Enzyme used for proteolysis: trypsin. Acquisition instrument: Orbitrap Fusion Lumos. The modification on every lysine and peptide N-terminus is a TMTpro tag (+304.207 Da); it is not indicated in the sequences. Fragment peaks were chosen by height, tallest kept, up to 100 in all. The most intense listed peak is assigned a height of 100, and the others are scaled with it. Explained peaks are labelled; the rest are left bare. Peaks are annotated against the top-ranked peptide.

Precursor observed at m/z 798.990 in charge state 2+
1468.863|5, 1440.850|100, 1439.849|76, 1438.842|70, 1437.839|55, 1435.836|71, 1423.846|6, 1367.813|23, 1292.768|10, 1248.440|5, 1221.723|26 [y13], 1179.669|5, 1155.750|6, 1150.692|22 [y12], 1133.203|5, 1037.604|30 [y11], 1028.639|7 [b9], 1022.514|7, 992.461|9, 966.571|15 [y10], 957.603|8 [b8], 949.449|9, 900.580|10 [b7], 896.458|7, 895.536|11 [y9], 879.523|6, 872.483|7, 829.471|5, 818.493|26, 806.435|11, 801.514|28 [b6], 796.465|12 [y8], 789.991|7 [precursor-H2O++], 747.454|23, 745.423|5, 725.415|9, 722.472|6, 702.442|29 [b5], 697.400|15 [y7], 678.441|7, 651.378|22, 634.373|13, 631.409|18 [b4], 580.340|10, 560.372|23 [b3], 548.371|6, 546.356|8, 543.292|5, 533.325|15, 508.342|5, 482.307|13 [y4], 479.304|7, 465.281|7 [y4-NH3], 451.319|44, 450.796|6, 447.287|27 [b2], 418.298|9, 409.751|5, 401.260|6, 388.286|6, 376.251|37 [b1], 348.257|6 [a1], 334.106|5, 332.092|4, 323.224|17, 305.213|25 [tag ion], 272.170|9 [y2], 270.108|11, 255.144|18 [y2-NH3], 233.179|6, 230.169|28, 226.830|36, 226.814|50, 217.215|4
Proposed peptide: AALAAVVGASPLPR (0.99)
Mods: only the fixed ones
Formula: C66[13C]7H126N18[15N]2O19
Calculated monoisotopic mass: 1595.9684 Da
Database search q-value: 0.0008